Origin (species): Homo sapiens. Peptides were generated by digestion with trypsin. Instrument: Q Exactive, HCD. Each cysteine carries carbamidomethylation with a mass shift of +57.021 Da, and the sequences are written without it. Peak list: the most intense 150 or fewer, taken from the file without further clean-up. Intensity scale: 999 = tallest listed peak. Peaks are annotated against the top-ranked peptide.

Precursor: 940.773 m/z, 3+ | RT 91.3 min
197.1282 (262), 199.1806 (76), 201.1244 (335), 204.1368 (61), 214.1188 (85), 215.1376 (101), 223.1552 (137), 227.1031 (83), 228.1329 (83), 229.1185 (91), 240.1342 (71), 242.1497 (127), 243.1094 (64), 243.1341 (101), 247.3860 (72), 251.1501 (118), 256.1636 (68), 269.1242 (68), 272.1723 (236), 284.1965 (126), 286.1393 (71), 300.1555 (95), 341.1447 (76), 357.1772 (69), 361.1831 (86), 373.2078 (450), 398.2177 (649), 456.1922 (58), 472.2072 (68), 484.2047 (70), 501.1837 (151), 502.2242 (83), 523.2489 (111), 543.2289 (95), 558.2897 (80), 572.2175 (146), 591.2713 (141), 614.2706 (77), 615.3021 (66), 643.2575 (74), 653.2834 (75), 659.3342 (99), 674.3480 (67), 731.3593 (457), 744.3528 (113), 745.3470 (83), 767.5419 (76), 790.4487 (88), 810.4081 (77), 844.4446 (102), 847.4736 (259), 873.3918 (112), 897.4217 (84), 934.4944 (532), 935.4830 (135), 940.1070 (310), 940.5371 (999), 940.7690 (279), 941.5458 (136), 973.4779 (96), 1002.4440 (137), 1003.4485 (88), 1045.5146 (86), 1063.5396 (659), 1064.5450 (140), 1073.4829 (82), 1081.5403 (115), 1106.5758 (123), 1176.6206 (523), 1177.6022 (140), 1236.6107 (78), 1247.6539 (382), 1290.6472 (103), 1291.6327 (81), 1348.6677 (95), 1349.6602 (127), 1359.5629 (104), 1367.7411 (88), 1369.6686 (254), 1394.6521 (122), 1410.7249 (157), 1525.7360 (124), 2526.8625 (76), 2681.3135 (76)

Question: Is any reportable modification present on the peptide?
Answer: No, none.

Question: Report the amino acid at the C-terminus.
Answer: Lysine, written K.

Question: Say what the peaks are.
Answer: 357.18 (y7-18(2+)); 373.21 (y3); 502.22 (b4); 614.27 (b11-17(2+)); 615.30 (b5); 674.35 (y6); 731.36 (y7); 744.35 (b6); 844.44 (y8); 873.39 (b7); 940.77 (p(3+)); 973.48 (y9); 1002.44 (b8); 1003.45 (b8 iso1); 1073.48 (b9); 1348.67 (y12); 1349.66 (y12 iso1); 1359.56 (b12)

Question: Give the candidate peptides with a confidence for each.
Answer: SREEIEEEANGDIFDIEIGVSDPEK
Confidence: 99%
Further peaks fit a co-eluting peptide: IGLADYALESGGASVISTR, charge 2, m/z 940.49; its peaks: 284.20 (b3); 934.49 (y10); 1063.54 (y11); 1176.62 (y12); 1247.65 (y13); 1410.72 (y14)